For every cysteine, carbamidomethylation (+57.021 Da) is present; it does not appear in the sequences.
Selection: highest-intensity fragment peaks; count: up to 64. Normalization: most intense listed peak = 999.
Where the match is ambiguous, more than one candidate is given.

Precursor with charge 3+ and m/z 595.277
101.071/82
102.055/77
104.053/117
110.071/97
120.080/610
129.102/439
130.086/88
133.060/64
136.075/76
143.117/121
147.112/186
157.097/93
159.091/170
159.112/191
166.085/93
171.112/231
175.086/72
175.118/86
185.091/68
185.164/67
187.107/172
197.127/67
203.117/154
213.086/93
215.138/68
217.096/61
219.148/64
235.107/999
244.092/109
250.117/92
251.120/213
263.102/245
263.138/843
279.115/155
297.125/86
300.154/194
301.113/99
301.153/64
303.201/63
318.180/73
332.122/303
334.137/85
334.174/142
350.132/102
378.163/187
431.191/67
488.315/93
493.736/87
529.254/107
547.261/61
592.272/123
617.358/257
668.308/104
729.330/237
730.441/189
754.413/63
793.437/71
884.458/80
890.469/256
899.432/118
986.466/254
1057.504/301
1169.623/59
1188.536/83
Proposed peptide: DFSVFMASGIHCEGVK
Confidence: 99%
Modified residues: only the fixed ones
Calculated mass: 1782.8069 Da
Explained intensity: 59%
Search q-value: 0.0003
Protein match: Profilin (LOC116295971, A0A6P8HWP0)
Location: 64-79
Marked peaks: {"235.11": "a2", "120.08": "immonium F", "129.10": "y1-H2O", "332.12": "b3-H2O", "1057.50": "y10", "986.47": "y9", "263.10": "b2", "729.33": "y6", "171.11": "internal GI", "251.12": "internal FM-CO", "159.11": "internal SV-CO", "147.11": "y1", "187.11": "internal SV", "279.12": "internal FM", "334.17": "internal FSV", "592.27": "y5", "143.12": "internal GI-CO", "899.43": "y8", "104.05": "immonium M", "529.25": "y10^2", "668.31": "y12^2", "350.13": "b3", "110.07": "immonium H", "157.10": "internal GV", "130.09": "y1-NH3", "493.74": "y9^2", "1188.54": "y11", "102.06": "immonium E", "431.19": "b4-H2O", "303.20": "y3"}

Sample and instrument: Source organism: Actinia fragacea. Recorded for this sample: extract: SDT buffer protein extract, trypsin digest. Proteins were cut into peptides with trypsin. Which instrument? Q Exactive HF.